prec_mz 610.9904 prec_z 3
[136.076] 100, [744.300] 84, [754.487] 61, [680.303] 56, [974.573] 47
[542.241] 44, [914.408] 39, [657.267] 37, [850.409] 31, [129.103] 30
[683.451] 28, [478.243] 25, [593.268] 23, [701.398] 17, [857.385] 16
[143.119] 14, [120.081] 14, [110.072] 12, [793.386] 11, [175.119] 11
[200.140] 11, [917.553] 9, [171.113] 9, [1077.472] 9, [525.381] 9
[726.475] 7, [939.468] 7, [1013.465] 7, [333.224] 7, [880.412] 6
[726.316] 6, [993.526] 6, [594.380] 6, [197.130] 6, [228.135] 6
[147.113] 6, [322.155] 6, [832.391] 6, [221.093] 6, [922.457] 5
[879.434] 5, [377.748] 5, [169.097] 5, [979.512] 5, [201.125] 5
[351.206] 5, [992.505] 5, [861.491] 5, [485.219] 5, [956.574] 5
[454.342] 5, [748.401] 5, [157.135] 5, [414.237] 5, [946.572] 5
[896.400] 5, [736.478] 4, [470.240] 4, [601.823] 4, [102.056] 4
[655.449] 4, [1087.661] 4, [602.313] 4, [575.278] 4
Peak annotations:
136.076	imm Y
143.119	internal GL-28
171.113	internal GL
175.119	y1
201.125	internal LS
221.093	internal YG
322.155	y2
333.224	b7-18^2+
377.748	b8^2+
454.342	b4
478.243	y4-64
485.219	y3
525.381	b5
542.241	y4
593.268	y5-64
655.449	a7
657.267	y5
680.303	y13-18^2+
683.451	b7
736.478	b8-18
744.300	y6
754.487	b8
793.386	y15-18^2+
850.409	y8-64
857.385	y7
896.400	y8-18
914.408	y8
917.553	b9
946.572	a10
974.573	b10
1077.472	y9
1087.661	b11
Peptide candidates: {"KVLLASAAYGLSDGYM[+15.9949]R": "confident, 99%"}
Mods: oxidation on M16
Formula: C81H131N21O25S
Error: +8.1 ppm
Bonds covered: 12 of 16
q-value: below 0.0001
Taxon: Nitratidesulfovibrio vulgaris
Measured neutral mass: 1829.949 Da
Residues whose order the peaks leave open: K1-L4, S6-A7

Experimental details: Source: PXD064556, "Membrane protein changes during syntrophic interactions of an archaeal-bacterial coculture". The study covers Nitratidesulfovibrio vulgaris str. Hildenborough and Methanococcus maripaludis S2. Sample details: material: whole cells; medium: CCMA medium, anaerobic, 37 °C; time: stationary phase. Proteolytic enzyme: trypsin. Spectra from Orbitrap Exploris 480, fragmentation method HCD.